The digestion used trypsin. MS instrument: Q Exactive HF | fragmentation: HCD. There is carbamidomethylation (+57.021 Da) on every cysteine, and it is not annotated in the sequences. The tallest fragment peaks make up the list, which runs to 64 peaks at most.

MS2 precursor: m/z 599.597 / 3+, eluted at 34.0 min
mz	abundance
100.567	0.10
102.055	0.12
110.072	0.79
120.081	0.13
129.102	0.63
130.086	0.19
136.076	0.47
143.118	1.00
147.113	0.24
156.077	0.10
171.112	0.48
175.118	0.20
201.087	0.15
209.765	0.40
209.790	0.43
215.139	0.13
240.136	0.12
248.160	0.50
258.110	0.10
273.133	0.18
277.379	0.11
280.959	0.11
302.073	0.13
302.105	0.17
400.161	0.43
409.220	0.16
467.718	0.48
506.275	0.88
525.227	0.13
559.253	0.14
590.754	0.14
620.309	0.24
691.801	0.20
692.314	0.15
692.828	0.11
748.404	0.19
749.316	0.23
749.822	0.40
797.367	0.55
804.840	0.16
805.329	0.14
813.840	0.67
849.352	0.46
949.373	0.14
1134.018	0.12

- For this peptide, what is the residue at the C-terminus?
  R, arginine.

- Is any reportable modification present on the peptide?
  No reportable modification.

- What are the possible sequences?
  VAEDCSEEEKNPSFR
Certainty: 99%

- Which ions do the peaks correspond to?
  102.055 immonium E | 120.081 immonium F | 143.118 a2 | 171.112 b2 | 175.118 y1 | 409.220 y3 | 506.275 y4 | 620.309 y5 | 691.801 y11++ | 748.404 y6 | 749.316 y12++ | 749.822 y12++ isotope | 804.840 y13-H2O++ | 805.329 y13-NH3++ | 813.840 y13++ | 849.352 y14++

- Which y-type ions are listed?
  y1, y3, y4, y5, y6, y11, y12, y13 and y14.

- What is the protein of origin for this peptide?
  Deoxyhypusine synthase (DHS, Q9FI94), residues 77 to 91; the same sequence is also encoded elsewhere (other genes: 1).